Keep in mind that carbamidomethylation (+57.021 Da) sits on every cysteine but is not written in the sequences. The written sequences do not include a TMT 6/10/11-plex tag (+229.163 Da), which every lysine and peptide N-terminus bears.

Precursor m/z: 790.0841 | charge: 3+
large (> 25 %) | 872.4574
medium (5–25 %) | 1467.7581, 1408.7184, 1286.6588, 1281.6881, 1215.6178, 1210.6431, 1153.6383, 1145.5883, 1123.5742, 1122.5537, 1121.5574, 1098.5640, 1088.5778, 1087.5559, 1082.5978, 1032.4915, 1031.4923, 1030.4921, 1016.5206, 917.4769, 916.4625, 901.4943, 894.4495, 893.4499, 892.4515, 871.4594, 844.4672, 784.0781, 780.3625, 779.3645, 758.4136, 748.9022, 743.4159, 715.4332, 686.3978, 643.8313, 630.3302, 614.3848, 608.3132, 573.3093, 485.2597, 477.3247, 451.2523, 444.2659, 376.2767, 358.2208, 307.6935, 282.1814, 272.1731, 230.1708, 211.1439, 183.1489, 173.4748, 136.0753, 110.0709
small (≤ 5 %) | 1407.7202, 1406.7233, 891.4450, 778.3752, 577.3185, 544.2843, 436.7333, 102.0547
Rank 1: VDEGLEPLAGAADGETHTK
Conf.: confident, 99%
Could also be: none
Molecular formula: C96[13C]8H168N24[15N]2O36; Theoretical neutral mass: 2367.2324 Da; Intensity explained: 68%; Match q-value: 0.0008; Species: Chlamydomonas reinhardtii
Peak identities:
102.05	immonium E
110.07	immonium H
183.15	PL-28 internal
211.14	PL internal
230.17	cleaved tag
282.18	PLA internal
307.69	y3^2+
358.22	y4^2+
376.28	y1
444.27	b2
451.25	y6^2+
477.32	y2
544.28	y8^2+
573.31	b3
608.31	y10^2+
614.38	y3
630.33	b4
643.83	y11^2+
715.43	y4
743.42	b5
748.90	y13^2+
784.08	parent-18^3+
844.47	y5
872.46	b6
901.49	y6
1016.52	y7
1082.60	b8
1087.56	y8
1153.64	b9
1210.64	b10
1215.62	y10
1281.69	b11
1286.66	y11
1467.76	b13

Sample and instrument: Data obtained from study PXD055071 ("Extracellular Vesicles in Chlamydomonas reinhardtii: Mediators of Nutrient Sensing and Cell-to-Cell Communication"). The origin of the sample is Chlamydomonas reinhardtii. Cells grown in TAP or nitrogen-free TAP under continuous light at 25 °C; extracellular vesicles isolated from culture medium and proteins analysed by LC-MS/MS on an Orbitrap Fusion. Recorded for this sample: material: extracellular vesicles from culture medium. Cleaved with trypsin. Acquisition details: instrument Orbitrap Fusion, fragmentation HCD.